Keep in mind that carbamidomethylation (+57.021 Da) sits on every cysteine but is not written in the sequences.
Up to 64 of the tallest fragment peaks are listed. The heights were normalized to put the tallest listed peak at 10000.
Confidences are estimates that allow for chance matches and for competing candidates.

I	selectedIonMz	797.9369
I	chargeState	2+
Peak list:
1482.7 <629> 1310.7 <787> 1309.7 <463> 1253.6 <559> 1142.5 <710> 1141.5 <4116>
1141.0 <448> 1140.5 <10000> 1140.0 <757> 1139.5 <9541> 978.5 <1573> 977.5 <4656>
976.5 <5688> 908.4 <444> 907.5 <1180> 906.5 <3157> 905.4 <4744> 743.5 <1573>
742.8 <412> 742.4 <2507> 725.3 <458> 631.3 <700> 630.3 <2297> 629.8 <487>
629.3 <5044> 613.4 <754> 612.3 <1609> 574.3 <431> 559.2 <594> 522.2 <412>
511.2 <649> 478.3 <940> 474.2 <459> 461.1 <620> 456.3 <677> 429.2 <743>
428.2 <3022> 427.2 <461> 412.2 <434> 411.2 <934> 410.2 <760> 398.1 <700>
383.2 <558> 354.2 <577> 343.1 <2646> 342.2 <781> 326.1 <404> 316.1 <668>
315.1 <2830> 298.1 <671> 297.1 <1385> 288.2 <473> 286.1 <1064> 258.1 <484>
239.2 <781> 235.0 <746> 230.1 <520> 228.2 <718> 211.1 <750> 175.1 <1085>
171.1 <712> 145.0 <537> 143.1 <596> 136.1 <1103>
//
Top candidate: IGN(deam)GIYAYLPLMLR, secure, 98%
Modifications: deamidation on N3
Theoretical neutral mass: 1593.8589 Da
Matched intensity: 50%
Backbone bonds with an ion: 10 of 13
Precursor neutral mass: 1593.859 Da
Stretches of unproven order: I1-G2, P10-M12
Explained peaks:
136.1 immonium Y
143.1 a2
171.1 b2
175.1 y1
258.1 a3
286.1 b3
288.2 y2
315.1 a4
326.1 b4-NH3
343.1 b4
428.2 a5
456.3 b5
612.3 y5-NH3
613.4 y5-NH3 13C
629.3 y5
742.4 y6
905.4 y7
906.5 y7 13C
976.5 y8
1139.5 y9
1309.7 y11

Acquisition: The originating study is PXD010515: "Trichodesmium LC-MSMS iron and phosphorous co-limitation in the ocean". Sample species: Trichodesmium erythraeum IMS101. Conditions of this sample: strain: IMS101. For digestion, trypsin was used. MS used: Orbitrap Fusion. Fragment tolerance: 0.5 m/z.